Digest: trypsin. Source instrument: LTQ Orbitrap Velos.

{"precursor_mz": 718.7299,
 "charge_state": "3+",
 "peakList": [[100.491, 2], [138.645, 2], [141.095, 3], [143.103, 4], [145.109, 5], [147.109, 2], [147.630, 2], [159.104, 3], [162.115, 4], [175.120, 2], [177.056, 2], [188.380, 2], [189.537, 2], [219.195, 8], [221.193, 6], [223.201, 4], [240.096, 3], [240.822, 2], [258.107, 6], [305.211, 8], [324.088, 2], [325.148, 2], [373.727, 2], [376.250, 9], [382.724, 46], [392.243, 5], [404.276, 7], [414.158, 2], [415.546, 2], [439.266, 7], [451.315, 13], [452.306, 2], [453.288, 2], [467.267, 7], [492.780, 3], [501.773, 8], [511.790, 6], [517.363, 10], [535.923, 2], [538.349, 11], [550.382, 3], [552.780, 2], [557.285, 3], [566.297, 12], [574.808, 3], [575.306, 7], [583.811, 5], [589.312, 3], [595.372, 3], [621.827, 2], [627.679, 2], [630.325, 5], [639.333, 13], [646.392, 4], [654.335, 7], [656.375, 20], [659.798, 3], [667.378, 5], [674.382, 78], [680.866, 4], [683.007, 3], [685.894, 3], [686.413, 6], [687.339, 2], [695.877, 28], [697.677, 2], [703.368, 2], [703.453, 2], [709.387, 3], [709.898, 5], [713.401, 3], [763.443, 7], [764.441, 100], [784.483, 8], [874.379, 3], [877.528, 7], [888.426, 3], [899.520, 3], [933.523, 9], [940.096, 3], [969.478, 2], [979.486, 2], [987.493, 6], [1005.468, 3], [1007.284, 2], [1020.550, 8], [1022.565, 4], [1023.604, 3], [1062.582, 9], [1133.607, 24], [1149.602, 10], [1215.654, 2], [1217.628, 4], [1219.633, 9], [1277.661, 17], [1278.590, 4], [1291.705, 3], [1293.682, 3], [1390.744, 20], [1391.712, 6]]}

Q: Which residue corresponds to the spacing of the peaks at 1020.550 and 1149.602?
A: Subtraction gives 129.052, which matches the residue mass of glutamate (E) (129.043).

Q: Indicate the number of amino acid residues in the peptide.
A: It contains 14 residues.

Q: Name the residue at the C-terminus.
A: Lysine, symbol K.

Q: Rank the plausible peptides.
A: [+304.2054]-VISNNTSEQLPESK[+304.2054]
Match confidence: high, 99%

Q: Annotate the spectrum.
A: y4+ 764.44 | y4++ 382.72 | b10+ 1390.74 | b9+ 1277.66 | y1+ 451.32 | y2+ 538.35 | b8+ 1149.60 | b2+ 517.36 | b6+ 933.52 | tag ion 305.21 | b7+ 1020.55 | y5++ 439.27 | b1+ 404.28 | y5+ 877.53 | y3+ 667.38